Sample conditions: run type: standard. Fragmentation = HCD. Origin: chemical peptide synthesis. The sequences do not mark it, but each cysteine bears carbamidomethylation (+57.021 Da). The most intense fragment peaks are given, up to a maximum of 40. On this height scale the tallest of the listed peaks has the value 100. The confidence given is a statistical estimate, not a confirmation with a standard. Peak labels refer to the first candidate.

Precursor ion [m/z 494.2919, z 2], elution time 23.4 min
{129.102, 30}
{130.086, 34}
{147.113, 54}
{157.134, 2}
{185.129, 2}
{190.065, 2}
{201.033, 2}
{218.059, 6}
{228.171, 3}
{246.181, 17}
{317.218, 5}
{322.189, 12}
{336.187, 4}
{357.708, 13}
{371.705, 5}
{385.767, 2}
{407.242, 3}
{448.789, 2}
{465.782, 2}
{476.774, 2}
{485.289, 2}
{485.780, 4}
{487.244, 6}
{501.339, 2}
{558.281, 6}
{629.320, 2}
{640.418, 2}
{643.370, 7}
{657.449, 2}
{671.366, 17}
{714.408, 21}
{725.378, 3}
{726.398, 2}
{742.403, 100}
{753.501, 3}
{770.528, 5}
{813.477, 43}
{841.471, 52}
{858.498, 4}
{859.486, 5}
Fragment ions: 147.11 -> y1 | 246.18 -> y2 | 317.22 -> y3 | 501.34 -> y5 | 770.53 -> y7 | 385.77 -> y7++ | 465.78 -> y8++ | 218.06 -> b2 | 487.24 -> b4 | 558.28 -> b5 | 671.37 -> b6 | 336.19 -> b6++ | 742.40 -> b7 | 371.71 -> b7++ | 841.47 -> b8 | 129.10 -> y1-H2O | 130.09 -> y1-NH3 | 228.17 -> y2-H2O | 640.42 -> y6-NH3 | 753.50 -> y7-NH3 | 725.38 -> b7-NH3 | 190.07 -> a2 | 643.37 -> a6 | 714.41 -> a7 | 813.48 -> a8 | 485.29 -> p-H2O++ | 485.78 -> p-NH3++ | 157.13 -> internal-AL-CO | 185.13 -> internal-AL
Leading candidate: GCLRALAVK, secure, 99%
Mods: only the fixed ones
Formula: C42H78N14O11S
Precursor mass error: -0.3 ppm
Bonds covered: 7 of 8
Order not shown by the fragments: L3-R4